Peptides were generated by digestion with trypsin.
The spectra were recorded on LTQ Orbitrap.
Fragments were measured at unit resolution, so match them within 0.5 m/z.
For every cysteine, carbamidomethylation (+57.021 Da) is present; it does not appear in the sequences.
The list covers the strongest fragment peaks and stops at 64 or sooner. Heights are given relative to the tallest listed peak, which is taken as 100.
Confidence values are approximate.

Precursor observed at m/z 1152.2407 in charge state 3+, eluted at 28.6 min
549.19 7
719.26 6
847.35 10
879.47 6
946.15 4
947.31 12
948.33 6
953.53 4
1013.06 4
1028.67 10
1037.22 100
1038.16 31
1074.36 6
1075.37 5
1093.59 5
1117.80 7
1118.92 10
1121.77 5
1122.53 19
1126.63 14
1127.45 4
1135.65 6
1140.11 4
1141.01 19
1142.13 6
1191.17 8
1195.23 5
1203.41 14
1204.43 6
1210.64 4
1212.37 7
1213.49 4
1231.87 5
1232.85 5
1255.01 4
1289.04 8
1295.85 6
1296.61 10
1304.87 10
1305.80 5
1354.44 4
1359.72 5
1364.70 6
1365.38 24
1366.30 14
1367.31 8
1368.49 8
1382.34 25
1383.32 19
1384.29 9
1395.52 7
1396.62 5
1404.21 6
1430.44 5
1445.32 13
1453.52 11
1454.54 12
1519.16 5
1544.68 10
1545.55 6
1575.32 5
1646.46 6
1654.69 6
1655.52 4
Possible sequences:
  QLLDHAAENGYGLPAFNVNNLEQVQAVMEAAK, probability 0.99
Mods: none
Error: +0.5 ppm
Neutral mass: 3453.700 Da
Order not fixed by the main ion series: Q1-E8, N9-Y11, P14-F16, N17-V18, N20-L21, E29-K32
Assignments:
y5: 549.19
y7: 719.26
y8: 847.35
y10: 1074.36
y11: 1203.41
y14: 1544.68
y16^2: 879.47
y19^2: 1037.22
y20^2: 1093.59
y21^2: 1122.53
y24^2: 1289.04
b11: 1212.37
b13: 1382.34
b19^2: 1013.06
b21^2: 1126.63
b22^2: 1191.17
b23^2: 1255.01
b24^2: 1304.87
b25^2: 1368.49
b26^2: 1404.21
b27^2: 1453.52
b28^2: 1519.16
b13-NH3: 1365.38
b18-NH3^2 or b18-H2O^2: 947.31
y10+i: 1075.37
y11+i: 1204.43
b11+i: 1213.49
b13-NH3+i: 1366.30
b13+i: 1383.32
y14+i: 1545.55